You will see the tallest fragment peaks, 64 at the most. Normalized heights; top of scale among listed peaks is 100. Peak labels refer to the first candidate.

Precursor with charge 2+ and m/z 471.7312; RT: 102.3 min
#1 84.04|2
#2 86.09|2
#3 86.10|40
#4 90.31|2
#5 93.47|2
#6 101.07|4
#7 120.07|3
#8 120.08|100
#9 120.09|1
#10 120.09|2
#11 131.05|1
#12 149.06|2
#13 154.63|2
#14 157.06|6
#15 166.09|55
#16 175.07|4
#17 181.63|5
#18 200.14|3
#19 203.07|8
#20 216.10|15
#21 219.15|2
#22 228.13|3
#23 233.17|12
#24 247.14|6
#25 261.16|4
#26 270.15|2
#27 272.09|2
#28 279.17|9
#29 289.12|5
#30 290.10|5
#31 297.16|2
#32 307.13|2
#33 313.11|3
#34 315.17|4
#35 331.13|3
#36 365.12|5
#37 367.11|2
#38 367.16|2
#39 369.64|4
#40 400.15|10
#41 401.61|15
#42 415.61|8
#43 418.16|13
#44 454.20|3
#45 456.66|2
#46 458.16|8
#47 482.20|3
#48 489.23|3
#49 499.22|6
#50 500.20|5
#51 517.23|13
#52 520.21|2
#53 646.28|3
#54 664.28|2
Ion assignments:
166.09,y1 +F
279.17,y2 +L
203.07,b2 +SD
290.10,b3 +S
418.16,b4 +Q
517.23,b5 +V
261.16,y2-H2O
272.09,b3-H2O
400.15,b4-H2O
499.22,b5-H2O
500.20,b5-NH3
646.28,b6-H2O
175.07,a2
489.23,a5
200.14,QV-CO internal
216.10,SQ internal
219.15,VF-CO internal
228.13,QV internal
247.14,VF internal
297.16,SQV-H2O internal
313.11,DSQ-H2O internal
315.17,SQV internal
331.13,DSQ internal
84.04,imm(Q-NH3)
86.10,imm(L/I)
101.07,imm(Q)
120.08,imm(F)
Hits:
#1 SDSQVFLF 99%
Calculated monoisotopic mass: 941.4494 Da; Precursor neutral mass: 941.448 Da; Residues whose order the peaks leave open: S1-D2

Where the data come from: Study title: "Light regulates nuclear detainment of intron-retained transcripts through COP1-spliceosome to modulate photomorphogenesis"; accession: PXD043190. The sample analysed here came from Arabidopsis thaliana. The sample: genotype: DCS1 overexpression (YFP tag); treatment: immunoprecipitation bait DCS1 (YFP tag). The protein sample was treated with trypsin for digestion. How were the spectra acquired? On Orbitrap Fusion, using HCD.